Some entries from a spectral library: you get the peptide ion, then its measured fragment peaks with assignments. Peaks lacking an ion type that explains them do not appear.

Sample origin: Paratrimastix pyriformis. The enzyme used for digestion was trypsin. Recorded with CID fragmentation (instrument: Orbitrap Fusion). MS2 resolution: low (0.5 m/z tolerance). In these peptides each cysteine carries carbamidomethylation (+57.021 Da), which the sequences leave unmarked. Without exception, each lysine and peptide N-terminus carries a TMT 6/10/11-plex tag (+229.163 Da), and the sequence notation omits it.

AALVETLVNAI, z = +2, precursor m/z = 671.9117
pic 317.2 / 222 <y3> | pic 584.3 / 250 <b4>
pic 630.6 / 147 <y6> | pic 663.0 / 956 <p-H2O^2+>
pic 713.4 / 179 <b5> | pic 927.5 / 760 <b7>
pic 1026.7 / 999 <b8>
Assignment confidence: 99%